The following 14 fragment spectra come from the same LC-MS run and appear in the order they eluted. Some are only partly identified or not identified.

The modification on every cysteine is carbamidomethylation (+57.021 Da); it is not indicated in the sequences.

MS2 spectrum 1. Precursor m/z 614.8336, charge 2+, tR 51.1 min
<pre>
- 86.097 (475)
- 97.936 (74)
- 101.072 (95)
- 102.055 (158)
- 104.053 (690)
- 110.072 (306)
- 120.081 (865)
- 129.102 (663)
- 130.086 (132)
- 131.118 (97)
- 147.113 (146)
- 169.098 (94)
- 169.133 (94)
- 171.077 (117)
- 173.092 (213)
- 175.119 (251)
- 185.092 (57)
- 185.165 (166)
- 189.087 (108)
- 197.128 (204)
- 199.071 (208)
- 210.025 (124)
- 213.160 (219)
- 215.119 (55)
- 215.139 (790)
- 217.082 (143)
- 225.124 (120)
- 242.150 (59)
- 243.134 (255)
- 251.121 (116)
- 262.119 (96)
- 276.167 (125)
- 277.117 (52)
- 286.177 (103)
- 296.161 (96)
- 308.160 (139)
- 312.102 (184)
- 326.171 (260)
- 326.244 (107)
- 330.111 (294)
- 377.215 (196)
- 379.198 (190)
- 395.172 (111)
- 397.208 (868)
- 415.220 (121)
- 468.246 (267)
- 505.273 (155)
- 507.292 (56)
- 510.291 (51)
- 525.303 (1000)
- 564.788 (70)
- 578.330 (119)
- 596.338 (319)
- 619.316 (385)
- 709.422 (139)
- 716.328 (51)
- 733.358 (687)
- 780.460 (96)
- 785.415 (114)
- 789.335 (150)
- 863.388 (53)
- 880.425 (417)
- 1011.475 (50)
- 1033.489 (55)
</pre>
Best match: VLLIHDSSTDK as its M+1 isotope (confidence 0.70)
Neutral mass: 1227.653 Da (M+1 peak)
Labelled peaks:
  129.102 y1-H2O
  86.097 imm L/I
  110.072 imm H
  213.160 b2
  185.165 a2
  789.335 y7
  147.113 y1
  130.086 y1-NH3
  395.172 y7 2+
  326.244 b3

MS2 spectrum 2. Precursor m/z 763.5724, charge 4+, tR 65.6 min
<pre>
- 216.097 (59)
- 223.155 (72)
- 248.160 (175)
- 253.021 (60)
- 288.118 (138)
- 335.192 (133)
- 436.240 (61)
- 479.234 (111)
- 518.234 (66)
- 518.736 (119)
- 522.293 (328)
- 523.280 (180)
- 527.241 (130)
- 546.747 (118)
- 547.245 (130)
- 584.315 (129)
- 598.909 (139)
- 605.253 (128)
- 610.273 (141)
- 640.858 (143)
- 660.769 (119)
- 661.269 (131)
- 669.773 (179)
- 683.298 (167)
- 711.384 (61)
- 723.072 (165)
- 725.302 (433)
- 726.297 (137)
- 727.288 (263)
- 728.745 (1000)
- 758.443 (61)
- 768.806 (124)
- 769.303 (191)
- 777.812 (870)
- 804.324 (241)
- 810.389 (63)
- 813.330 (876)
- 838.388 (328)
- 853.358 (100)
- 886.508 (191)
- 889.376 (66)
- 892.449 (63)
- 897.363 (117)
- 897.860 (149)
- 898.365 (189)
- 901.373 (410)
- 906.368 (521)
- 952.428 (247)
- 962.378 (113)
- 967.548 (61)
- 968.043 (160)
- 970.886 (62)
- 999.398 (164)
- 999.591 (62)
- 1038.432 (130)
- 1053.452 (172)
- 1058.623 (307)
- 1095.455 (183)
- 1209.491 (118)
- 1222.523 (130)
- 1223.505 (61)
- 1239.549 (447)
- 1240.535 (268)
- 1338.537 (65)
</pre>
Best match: VNQHMDINTGEWATDENGHSMCSTSTK as its M+1 isotope (confidence 0.99)
Explained intensity: 68% | Organism: Nematostella vectensis | Neutral mass: 3050.260 Da (M+1 peak)
Labelled peaks:
  813.330 y15 2+
  777.812 y14 2+
  906.368 y16 2+
  1239.549 b11
  725.302 b6
  901.373 y8
  838.388 b7
  727.288 y13 2+
  952.428 b8
  804.324 y15-H2O 2+
  769.303 y14-NH3 2+
  898.365 y16-NH3 2+ 13C
  1095.455 y10
  669.773 y12 2+
  248.160 y2
  683.298 y6
  999.398 y18 2+
  897.860 y16-NH3 2+
  610.273 b5
  288.118 int TGE
  335.192 y3
  661.269 y12-H2O 2+ 13C
  547.245 b10-NH3 2+
  1038.432 y9
  527.241 b9 2+
  1222.523 b11-NH3
  605.253 y11 2+
  768.806 y14-H2O 2+
  518.736 b9-H2O 2+ 13C
  660.769 y12-H2O 2+
  546.747 b10-H2O 2+
  1209.491 y11
  897.363 y16-H2O 2+
  962.378 y17-NH3 2+
  479.234 b4
  518.234 b9-H2O 2+
  1338.537 y12
  810.389 a7
  970.886 y17 2+
  436.240 y4
  216.097 int NT

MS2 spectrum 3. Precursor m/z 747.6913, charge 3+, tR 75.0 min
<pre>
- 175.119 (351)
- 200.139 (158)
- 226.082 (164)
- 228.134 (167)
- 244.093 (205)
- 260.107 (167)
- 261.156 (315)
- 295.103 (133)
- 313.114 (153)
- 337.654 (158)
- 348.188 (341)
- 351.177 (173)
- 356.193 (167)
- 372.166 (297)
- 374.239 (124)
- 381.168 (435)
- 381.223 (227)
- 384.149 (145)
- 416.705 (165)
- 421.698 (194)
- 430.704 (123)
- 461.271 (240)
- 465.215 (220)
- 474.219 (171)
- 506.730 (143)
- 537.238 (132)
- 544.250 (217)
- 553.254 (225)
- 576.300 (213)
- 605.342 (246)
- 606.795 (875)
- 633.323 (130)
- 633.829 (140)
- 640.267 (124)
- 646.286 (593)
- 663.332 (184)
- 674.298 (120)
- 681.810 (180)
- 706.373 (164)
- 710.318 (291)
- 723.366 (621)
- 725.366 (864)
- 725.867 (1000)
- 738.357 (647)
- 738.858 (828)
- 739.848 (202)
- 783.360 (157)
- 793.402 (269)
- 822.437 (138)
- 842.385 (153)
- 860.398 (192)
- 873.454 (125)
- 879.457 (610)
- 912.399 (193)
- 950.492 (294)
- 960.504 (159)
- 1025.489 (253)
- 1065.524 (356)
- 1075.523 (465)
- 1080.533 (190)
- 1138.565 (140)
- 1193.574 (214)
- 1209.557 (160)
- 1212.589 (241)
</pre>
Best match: (+43.01)-GIHGEHSVSTGADAGVFDISNK (confidence 0.80)
Neutral mass: 2240.052 Da
Labelled peaks:
  723.366 y6
  879.457 y8
  646.286 b13 2+
  381.168 b7 2+
  1065.524 y10
  348.188 y3
  261.156 y2
  372.166 b7-H2O 2+
  950.492 y9
  710.318 b15 2+
  461.271 y4
  553.254 b11 2+
  465.215 b9-H2O 2+
  544.250 b11-H2O 2+
  1193.574 y12
  576.300 y5
  244.093 int GAD
  421.698 b8-H2O 2+
  860.398 b8
  681.810 b14 2+
  351.177 b3
  474.219 b9 2+
  228.134 int AGV
  337.654 b6 2+
  842.385 b8-H2O
  822.437 y7
  537.238 b5
  430.704 b8 2+
  674.298 b6

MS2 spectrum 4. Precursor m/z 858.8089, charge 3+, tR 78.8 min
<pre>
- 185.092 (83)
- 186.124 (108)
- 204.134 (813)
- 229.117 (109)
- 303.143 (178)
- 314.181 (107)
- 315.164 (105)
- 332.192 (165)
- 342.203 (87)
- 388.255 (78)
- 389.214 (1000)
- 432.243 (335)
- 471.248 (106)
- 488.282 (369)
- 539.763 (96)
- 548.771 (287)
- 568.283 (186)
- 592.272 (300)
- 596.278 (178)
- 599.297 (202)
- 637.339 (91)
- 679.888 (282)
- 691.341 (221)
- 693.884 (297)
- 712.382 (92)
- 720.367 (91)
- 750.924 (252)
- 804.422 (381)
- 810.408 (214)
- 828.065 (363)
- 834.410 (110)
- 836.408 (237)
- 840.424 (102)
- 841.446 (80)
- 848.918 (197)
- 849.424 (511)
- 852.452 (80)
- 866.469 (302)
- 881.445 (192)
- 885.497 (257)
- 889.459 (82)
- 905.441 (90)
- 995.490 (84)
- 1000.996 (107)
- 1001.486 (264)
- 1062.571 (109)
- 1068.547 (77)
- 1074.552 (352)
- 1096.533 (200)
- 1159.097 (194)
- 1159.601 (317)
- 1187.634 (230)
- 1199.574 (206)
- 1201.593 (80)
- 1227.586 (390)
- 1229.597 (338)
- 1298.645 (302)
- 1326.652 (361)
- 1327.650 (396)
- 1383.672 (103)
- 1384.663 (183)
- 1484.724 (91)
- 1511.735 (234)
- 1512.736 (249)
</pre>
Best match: KKSPELLHEGPGIIGNVLVCPTSK as its M+1 isotope (confidence 0.90)
Explained intensity: 23% | Organism: Nematostella vectensis | Neutral mass: 2573.405 Da (M+1 peak)
Labelled peaks:
  804.422 y7
  1074.552 y10
  432.243 y4
  1159.601 y22 2+ 13C
  592.272 y5
  693.884 b13 2+
  885.497 b17 2+
  1187.634 y11
  691.341 y6
  1159.097 y22 2+
  1062.571 b20-H2O 2+
  637.339 b12 2+
  342.203 b6 2+
  889.459 y17 2+
  852.452 prec-H2O 3+

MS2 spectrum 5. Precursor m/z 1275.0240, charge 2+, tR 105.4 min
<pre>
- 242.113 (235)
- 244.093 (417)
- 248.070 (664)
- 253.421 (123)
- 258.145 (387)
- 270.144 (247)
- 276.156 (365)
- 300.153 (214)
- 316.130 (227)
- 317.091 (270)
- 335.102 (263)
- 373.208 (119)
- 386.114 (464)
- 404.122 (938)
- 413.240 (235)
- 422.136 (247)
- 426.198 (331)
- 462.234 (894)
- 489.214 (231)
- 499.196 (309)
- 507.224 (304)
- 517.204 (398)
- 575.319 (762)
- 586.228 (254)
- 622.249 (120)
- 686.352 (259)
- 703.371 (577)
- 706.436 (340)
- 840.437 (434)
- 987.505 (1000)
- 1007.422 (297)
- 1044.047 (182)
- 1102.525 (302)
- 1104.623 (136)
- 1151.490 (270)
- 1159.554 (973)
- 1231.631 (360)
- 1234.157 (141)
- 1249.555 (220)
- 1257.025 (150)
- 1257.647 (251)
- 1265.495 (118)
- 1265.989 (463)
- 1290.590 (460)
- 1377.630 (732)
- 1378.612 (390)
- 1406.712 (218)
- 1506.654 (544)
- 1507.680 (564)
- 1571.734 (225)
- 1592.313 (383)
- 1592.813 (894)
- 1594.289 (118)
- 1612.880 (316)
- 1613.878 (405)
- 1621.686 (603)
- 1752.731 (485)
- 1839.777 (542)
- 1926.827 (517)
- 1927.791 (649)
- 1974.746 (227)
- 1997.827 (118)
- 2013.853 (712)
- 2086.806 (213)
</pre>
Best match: SCSSLSSSMDESMGDFHQLWEK as its M+1 isotope (confidence 0.99)
Explained intensity: 59% | Organism: Nematostella vectensis | Neutral mass: 2548.033 Da (M+1 peak)
Labelled peaks:
  987.505 y7
  1159.554 y9
  404.122 b4-H2O
  462.234 y3
  575.319 y4
  1377.630 y11
  2013.853 y17
  248.070 b2
  1621.686 y13
  703.371 y5
  1506.654 y12
  1839.777 y15
  1926.827 y16
  1752.731 y14
  1265.989 prec-NH3 2+
  1290.590 y10
  840.437 y6
  517.204 b5-H2O
  258.145 y2-H2O
  276.156 y2
  1102.525 y8
  1007.422 y17 2+
  317.091 b3-H2O
  335.102 b3
  686.352 y5-NH3
  422.136 b4
  316.130 int WE
  2086.806 b19
  622.249 b6

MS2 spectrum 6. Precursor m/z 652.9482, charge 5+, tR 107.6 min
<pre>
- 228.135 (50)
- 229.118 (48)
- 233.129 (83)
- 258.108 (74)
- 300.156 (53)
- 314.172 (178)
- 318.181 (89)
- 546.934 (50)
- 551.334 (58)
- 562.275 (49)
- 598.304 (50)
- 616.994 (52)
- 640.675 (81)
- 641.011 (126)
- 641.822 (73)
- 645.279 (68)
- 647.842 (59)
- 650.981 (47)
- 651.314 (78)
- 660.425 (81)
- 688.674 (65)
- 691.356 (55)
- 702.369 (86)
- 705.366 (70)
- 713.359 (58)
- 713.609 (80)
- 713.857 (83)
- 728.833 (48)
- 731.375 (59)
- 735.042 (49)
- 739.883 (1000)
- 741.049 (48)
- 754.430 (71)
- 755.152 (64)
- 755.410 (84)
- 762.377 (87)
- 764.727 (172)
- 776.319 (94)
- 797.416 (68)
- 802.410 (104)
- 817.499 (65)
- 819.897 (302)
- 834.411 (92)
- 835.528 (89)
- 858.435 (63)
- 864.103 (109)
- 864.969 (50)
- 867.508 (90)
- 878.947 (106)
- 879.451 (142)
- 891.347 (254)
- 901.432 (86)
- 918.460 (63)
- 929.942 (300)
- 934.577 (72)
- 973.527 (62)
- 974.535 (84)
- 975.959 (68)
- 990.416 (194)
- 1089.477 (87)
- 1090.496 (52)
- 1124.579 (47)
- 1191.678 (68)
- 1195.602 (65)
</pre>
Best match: unknown
Neutral mass: 3259.705 Da

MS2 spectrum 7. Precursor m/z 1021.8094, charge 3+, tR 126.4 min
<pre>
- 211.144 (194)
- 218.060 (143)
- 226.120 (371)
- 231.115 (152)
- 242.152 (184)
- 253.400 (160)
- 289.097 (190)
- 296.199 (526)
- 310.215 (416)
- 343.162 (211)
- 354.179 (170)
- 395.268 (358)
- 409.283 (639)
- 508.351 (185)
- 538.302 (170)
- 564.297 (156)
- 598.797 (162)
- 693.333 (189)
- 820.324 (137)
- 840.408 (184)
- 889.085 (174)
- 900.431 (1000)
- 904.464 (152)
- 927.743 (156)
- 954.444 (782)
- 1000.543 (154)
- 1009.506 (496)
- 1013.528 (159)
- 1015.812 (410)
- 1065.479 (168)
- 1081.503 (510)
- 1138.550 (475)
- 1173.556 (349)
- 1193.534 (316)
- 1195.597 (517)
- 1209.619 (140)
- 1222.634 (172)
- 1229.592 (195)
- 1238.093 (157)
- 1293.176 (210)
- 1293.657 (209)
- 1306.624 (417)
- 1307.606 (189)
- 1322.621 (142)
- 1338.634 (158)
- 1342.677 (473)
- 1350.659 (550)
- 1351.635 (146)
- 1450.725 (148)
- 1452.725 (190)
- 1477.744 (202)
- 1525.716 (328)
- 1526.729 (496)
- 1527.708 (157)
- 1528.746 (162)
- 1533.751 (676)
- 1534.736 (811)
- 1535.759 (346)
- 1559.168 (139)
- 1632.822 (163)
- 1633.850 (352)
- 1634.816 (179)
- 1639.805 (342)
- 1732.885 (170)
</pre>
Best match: FTDPQQAIKESCEWFLQNFETCRK as its M+1 isotope (confidence 0.65) / FTDPQQ(+0.98)AIKESCEWFLQNFETCRK (confidence 0.20)
Organism: Nematostella vectensis | Neutral mass: 3062.406 Da (M+1 peak)
Labelled peaks for the leading candidate:
  900.431 y21 3+
  954.444 y7
  1195.597 y9
  1081.503 y16 2+
  1342.677 y10
  1015.812 prec-NH3 3+
  1173.556 y18 2+
  1639.805 y12-H2O
  693.333 y5
  840.408 y6
  354.179 int PQQ
  538.302 int PQQAI
  1065.479 y8-NH3
  1528.746 y11
  564.297 y4
  231.115 b2-H2O

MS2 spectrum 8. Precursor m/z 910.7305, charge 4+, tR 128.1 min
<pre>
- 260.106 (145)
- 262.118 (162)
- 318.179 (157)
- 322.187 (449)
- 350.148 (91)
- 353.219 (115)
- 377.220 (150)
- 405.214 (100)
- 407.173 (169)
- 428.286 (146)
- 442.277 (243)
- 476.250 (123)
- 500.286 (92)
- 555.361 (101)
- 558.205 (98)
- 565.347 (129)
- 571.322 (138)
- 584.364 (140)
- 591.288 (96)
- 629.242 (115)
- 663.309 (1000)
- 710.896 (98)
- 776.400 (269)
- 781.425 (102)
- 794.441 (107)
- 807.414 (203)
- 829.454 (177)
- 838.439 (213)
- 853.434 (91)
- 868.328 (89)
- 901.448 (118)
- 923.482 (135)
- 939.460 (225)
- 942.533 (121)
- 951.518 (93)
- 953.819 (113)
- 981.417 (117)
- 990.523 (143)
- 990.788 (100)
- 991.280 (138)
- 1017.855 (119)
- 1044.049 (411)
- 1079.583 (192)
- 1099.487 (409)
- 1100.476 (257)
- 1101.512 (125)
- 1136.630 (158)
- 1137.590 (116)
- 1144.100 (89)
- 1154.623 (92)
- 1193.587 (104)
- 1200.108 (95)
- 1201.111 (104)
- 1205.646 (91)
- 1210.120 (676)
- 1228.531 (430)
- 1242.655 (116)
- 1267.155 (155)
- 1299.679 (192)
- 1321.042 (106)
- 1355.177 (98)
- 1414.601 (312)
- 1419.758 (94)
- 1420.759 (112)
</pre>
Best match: GLFASLLGNSFIPEEHLAHFHWALLGTDHPLAK as its M+1 isotope (confidence 0.85)
Explained intensity: 18% | Organism: Nematostella vectensis | Neutral mass: 3638.893 Da (M+1 peak)
Labelled peaks:
  1210.120 y21 2+
  838.439 y8
  318.179 b3
  428.286 y4
  571.322 b6-H2O
  565.347 y5
  476.250 b5
  1420.759 b26-H2O 2+
  1201.111 y21-H2O 2+
  781.425 y7
  951.518 y9

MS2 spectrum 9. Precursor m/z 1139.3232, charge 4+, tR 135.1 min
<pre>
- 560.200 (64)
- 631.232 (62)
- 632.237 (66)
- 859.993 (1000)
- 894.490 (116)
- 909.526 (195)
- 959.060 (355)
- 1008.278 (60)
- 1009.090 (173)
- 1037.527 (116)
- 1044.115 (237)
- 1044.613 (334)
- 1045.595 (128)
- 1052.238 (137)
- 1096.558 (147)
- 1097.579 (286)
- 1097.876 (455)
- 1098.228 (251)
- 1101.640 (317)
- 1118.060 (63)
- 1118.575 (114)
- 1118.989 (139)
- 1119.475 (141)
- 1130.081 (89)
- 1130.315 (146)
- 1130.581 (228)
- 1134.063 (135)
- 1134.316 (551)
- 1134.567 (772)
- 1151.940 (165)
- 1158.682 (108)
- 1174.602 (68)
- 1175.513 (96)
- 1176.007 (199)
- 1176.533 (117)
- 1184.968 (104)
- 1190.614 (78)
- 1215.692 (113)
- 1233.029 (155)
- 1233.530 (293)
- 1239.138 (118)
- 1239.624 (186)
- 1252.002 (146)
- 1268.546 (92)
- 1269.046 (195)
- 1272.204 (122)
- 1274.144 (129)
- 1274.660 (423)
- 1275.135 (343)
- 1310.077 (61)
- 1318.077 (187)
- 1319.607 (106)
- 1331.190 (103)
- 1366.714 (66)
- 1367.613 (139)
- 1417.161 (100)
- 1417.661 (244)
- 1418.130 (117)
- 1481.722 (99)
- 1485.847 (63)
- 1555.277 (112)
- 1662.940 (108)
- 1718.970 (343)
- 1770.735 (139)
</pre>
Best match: EYDDFEWLYHCLVTHNNIDAVVVPPLPARPLVTATAAESK as its M+3 isotope (confidence 0.90)
Explained intensity: 56% | Organism: Nematostella vectensis | Neutral mass: 4553.264 Da (M+3 peak)
Labelled peaks:
  859.993 y17 2+
  1134.567 prec-NH3 4+ 13C
  1134.316 prec-NH3 4+
  959.060 y19 2+
  1718.970 y17
  1044.613 y21 2+ 13C
  1101.640 y22 2+
  1233.530 b19 2+ 13C
  1097.579 y31 3+
  1417.661 b23 2+ 13C
  1044.115 y21 2+
  1176.007 b18 2+ 13C
  1269.046 b20 2+ 13C
  909.526 y18 2+
  1318.077 b21 2+
  1151.940 y32 3+
  1233.029 b19 2+
  1770.735 b13
  1118.989 b17 2+
  1367.613 b22 2+
  1134.063 prec-H2O 4+
  1272.204 y25 2+
  1417.161 b23 2+
  1175.513 b18 2+
  1268.546 b20 2+

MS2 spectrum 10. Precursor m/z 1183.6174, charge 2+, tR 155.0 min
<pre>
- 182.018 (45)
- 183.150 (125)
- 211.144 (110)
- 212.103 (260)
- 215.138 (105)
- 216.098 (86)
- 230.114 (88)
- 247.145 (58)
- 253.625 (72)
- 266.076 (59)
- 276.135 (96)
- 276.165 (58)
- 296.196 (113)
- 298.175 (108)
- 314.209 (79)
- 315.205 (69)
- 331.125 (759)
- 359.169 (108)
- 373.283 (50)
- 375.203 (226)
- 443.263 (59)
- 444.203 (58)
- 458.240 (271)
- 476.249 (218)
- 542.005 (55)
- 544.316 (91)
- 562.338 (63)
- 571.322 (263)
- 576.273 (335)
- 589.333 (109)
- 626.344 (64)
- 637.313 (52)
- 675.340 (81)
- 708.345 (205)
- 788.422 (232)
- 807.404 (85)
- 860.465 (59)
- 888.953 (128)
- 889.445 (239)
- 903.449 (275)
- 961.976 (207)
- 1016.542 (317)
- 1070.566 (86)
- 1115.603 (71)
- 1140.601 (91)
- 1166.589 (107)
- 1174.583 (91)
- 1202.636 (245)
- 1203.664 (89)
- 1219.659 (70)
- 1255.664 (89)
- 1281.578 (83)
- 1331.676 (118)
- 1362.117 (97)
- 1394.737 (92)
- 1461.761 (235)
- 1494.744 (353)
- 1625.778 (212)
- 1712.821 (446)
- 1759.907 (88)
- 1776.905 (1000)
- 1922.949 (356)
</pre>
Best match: VFQTLPFAGQNLELVAMLMDK as its M+1 isotope (confidence 0.90)
Explained intensity: 31% | Organism: Nematostella vectensis | Neutral mass: 2365.220 Da (M+1 peak)
Labelled peaks:
  1776.905 y16
  458.240 b4-H2O
  571.322 b5-H2O
  1461.761 y13
  375.203 b3
  476.249 b4
  708.345 y6
  888.953 y16 2+
  589.333 b5
  276.135 int FAG
  1174.583 prec-NH3 2+
  1759.907 y16-NH3
  807.404 y7
  247.145 b2
  637.313 y5

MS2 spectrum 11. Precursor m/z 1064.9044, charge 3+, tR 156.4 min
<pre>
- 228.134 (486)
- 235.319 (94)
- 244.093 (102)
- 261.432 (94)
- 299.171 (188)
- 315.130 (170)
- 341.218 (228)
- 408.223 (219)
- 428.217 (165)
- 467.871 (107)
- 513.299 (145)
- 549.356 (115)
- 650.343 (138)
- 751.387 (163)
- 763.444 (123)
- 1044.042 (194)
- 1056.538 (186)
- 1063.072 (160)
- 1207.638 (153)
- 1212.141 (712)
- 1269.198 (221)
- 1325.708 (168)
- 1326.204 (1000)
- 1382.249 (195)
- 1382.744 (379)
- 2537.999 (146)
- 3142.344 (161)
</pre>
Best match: LANELNIAQVLAELKEYATEVDVDFVRK as its M+2 isotope (confidence 0.85)
Explained intensity: 63% | Organism: Nematostella vectensis | Neutral mass: 3191.691 Da (M+2 peak)
Labelled peaks:
  1326.204 y23 2+ 13C
  1212.141 y21 2+
  1382.744 y24 2+ 13C
  341.218 int LNI
  1382.249 y24 2+
  299.171 b3
  315.130 int ANE
  1325.708 y23 2+
  428.217 b4
  751.387 b7-NH3
  1063.072 y18 2+
  1207.638 y10
  763.444 y6
  549.356 y4

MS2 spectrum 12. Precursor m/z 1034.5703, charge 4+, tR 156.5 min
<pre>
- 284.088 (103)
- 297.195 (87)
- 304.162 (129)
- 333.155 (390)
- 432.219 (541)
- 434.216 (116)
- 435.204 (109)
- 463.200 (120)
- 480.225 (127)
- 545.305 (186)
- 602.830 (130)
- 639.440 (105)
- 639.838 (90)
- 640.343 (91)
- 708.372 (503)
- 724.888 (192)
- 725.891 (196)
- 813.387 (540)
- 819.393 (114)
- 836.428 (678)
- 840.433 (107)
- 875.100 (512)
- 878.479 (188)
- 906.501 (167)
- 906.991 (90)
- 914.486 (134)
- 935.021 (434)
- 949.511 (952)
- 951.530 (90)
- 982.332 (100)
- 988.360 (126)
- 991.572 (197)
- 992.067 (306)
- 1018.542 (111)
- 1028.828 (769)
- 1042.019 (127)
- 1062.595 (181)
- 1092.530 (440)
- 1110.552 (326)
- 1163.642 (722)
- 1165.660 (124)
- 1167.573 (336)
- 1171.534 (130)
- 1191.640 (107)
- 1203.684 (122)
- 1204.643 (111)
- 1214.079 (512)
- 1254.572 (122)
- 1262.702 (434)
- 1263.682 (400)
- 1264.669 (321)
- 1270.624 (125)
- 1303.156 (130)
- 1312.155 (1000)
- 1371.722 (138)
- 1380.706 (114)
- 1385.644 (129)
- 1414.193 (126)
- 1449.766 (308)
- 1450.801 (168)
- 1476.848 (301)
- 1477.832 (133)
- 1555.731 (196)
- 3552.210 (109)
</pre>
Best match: VAPAKPIHTMGTPFPPLLLSSADDSITLVTLLQYLQER as its M+2 isotope (confidence 0.90)
Explained intensity: 39% | Organism: Nematostella vectensis | Neutral mass: 4134.252 Da (M+2 peak)
Labelled peaks:
  949.511 y7
  1163.642 y9
  836.428 y6
  432.219 y3
  708.372 y5
  1262.702 y10
  935.021 b18 2+
  992.067 b19 2+ 13C
  1476.848 y12
  991.572 b19 2+
  724.888 b14 2+
  878.479 b17 2+
  545.305 y4
  1062.595 y8
  602.830 b12 2+
  304.162 y2
  819.393 y6-NH3
  1204.643 b12
  297.195 int PAK

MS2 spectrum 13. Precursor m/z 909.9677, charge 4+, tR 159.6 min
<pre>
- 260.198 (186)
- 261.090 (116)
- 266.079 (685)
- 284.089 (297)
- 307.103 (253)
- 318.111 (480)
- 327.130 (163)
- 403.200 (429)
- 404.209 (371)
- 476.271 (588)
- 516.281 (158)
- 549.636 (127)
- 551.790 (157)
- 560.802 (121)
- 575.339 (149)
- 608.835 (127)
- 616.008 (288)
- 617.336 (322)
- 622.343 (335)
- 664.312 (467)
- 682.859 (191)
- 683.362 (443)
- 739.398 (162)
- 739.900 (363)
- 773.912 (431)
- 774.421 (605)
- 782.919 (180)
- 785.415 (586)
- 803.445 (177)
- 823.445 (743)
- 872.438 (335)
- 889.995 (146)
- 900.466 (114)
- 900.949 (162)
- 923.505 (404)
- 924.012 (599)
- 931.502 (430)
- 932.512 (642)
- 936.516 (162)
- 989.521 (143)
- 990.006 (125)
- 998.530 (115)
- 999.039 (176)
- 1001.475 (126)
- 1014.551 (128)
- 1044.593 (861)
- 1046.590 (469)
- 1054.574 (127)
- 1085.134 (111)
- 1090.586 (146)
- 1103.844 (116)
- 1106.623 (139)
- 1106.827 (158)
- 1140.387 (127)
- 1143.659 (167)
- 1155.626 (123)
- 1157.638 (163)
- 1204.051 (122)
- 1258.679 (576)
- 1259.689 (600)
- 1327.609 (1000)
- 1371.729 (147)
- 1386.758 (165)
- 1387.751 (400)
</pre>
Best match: WRPIHTVETIMLSVISMLAEPNDESPANVDAAK as its M+2 isotope (confidence 0.90)
Explained intensity: 48% | Organism: Nematostella vectensis | Neutral mass: 3635.842 Da (M+2 peak)
Labelled peaks:
  1327.609 y13
  823.445 b14-H2O 2+
  932.512 b16 2+
  774.421 b13-NH3 2+
  924.012 b16-NH3 2+
  785.415 y8
  664.312 y13 2+
  683.362 b11 2+ 13C
  773.912 b13-H2O 2+
  403.200 int SMLA
  923.505 b16-H2O 2+
  404.209 y4
  739.900 b12 2+ 13C
  872.438 y9
  617.336 y6
  682.859 b11 2+
  782.919 b13 2+
  327.130 int PND
  739.398 b12 2+
  551.790 b9-H2O 2+
  989.521 b17-NH3 2+
  1054.574 b18 2+
  608.835 b10-NH3 2+
  1001.475 y10
  560.802 b9 2+

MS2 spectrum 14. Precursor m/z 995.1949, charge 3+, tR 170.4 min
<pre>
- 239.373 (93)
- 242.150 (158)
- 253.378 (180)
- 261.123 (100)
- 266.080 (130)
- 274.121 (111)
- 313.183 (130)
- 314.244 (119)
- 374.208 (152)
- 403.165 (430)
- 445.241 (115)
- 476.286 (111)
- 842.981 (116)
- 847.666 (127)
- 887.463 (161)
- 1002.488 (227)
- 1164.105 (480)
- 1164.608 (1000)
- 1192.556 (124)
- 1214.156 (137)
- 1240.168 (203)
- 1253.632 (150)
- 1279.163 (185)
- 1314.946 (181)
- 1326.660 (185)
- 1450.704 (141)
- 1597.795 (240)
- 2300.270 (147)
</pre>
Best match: LAAGLMVPYLAWVSLASCLNYSIWKR as its M+1 isotope (confidence 0.60)
Neutral mass: 2982.563 Da (M+1 peak)
Labelled peaks:
  1164.608 y19 2+ 13C
  1164.105 y19 2+
  1597.795 y13
  1279.163 y21 2+
  1326.660 y10
  242.150 int AGL
  374.208 int PYL
  313.183 b4
  445.241 int PYLA

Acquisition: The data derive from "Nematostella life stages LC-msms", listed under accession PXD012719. Biological source: Nematostella vectensis. Digest: trypsin. Instrument: Q Exactive, HCD.